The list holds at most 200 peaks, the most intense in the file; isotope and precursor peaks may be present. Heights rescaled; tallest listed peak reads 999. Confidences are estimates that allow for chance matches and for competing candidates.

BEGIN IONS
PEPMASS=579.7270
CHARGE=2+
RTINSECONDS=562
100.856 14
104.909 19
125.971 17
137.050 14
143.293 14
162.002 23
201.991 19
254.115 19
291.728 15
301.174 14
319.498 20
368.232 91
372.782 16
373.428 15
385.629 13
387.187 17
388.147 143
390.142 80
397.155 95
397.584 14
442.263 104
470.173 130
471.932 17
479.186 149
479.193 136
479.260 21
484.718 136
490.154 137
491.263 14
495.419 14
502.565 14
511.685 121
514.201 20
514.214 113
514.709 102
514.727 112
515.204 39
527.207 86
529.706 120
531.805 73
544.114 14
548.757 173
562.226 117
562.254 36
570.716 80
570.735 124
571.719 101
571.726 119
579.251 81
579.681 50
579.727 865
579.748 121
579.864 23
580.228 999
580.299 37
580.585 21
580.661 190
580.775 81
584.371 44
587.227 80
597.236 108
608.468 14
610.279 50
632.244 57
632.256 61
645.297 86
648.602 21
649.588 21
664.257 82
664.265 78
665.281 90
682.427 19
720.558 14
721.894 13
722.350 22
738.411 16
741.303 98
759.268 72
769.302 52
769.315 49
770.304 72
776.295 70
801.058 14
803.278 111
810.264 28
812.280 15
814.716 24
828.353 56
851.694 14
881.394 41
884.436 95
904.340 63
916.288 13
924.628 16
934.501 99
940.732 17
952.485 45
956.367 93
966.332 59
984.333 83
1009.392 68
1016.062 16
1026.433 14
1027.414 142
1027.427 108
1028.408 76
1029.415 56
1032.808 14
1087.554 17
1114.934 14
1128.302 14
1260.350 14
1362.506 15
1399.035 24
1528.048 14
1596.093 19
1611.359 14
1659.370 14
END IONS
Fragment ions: y5-H2O(2+) 388.147, y2 390.142, y5(2+) 397.155, y6-NH3(2+) 470.173, y7(2+) 514.201, y3 527.207, precursor-H2O(2+) 570.716, precursor(2+) 579.727, precursor(2+) 13C 580.228, b5 632.244, y4 664.257, b6 769.315, y6 956.367, y7-H2O 1009.392, y7 1027.414, y7 13C 1028.408, y7 13C2 1029.415
Best candidate: MAYEHHY(+79.97)K (99%)
Precursor error: +2.5 ppm; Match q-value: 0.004; Precursor neutral mass: 1157.439 Da; Peptide ends: one end was not made by the enzyme; Stretches of unproven order: Y7-K8

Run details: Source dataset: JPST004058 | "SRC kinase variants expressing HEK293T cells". Material from Homo sapiens was analysed. Experimental condition: strain: HEK293T; material: cell lysate; extract: TiO2 phosphopeptide enrichment. Digestion: trypsin.